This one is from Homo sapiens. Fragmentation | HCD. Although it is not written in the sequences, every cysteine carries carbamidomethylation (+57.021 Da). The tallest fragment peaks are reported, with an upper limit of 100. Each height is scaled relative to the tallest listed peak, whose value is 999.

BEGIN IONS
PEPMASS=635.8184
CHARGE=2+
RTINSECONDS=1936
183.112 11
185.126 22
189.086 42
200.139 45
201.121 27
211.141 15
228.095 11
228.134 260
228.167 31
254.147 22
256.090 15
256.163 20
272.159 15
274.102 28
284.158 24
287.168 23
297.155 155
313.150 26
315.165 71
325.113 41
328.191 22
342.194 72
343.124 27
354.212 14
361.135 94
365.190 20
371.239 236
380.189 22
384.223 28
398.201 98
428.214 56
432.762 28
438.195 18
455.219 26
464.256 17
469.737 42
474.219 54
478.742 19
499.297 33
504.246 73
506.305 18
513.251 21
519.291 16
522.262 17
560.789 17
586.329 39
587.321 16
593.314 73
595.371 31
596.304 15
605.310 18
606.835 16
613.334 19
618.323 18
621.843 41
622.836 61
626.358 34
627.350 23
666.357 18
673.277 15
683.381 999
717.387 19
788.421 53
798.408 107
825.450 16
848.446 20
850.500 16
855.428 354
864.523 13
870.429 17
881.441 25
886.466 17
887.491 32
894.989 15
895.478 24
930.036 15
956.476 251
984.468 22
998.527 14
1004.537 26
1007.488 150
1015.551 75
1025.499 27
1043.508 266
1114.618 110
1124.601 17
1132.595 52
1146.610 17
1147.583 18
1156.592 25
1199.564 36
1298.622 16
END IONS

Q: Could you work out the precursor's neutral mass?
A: Applying (m/z − 1.00728) × 2 yields 1269.622 Da.

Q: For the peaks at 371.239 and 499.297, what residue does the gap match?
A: Gap of 128.058 observed, consistent with residue mass 128.059 for glutamine (Q).

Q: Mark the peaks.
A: {"371.239": "y3+ +PVR", "499.297": "y4+ +Q", "586.329": "y5+ +S", "683.381": "y6+ +P", "342.194": "y6++", "798.408": "y7+ +D", "855.428": "y8+ +G", "428.214": "y8++", "956.476": "y9+ +T", "478.742": "y9++", "1043.508": "y10+ +S", "522.262": "y10++", "1156.592": "y11+ +L", "228.134": "b2+ +[Carbamyl]-AL", "315.165": "b3+ +S", "354.212": "y3-NH3+", "666.357": "y6-NH3+", "469.737": "y9-H2O++", "1025.499": "y10-H2O+", "513.251": "y10-H2O++", "297.155": "b3-H2O+", "398.201": "b4-H2O+", "455.219": "b5-H2O+", "200.139": "a2+", "287.168": "a3+", "183.112": "int LS-H2O", "189.086": "int ST", "201.121": "int LS", "256.090": "int TGD-H2O", "274.102": "int TGD", "313.150": "int PSQ", "361.135": "int STGD"}

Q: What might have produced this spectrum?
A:
  [Carbamyl]-ALSTGDPSQPVR: 99%